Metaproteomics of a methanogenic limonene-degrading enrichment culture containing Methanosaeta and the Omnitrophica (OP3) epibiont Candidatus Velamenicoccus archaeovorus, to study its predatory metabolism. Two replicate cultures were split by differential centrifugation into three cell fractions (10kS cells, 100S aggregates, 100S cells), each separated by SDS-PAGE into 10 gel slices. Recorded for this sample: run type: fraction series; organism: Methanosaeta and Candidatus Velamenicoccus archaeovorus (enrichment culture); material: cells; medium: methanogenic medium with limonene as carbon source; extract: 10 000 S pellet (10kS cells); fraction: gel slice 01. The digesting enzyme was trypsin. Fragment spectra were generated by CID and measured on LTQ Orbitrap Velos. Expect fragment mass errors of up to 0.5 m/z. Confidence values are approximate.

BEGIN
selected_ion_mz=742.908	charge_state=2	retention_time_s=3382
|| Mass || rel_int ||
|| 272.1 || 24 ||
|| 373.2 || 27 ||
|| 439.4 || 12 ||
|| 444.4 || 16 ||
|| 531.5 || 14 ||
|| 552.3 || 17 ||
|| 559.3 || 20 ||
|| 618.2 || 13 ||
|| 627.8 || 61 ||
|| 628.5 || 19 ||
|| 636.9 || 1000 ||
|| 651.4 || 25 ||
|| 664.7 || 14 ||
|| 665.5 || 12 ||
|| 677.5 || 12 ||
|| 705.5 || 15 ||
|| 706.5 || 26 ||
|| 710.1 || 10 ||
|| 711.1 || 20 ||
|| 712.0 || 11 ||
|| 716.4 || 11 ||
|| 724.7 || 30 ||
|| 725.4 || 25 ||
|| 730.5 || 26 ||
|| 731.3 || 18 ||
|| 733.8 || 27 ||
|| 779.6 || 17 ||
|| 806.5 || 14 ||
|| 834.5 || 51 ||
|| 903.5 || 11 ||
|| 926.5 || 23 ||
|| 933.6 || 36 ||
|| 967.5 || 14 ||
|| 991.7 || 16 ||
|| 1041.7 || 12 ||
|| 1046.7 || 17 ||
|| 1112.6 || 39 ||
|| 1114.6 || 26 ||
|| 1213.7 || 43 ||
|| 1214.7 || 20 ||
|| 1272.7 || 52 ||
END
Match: IVPELVQFDATPR, probability 99%
Mods: none | Calculated mass: 1483.8035 Da | Residues whose order the peaks leave open: I1-V2, P3-L5, P12-R13
Interpreted peaks: 272.1 y2, 373.2 y3, 444.4 y4, 559.3 y5, 706.5 y6, 834.5 y7, 933.6 y8, 1272.7 y11, 636.9 y11²⁺, 651.4 b6, 779.6 b7, 926.5 b8, 1112.6 b10, 1213.7 b11, 627.8 y11-H2O²⁺, 1214.7 b11 iso1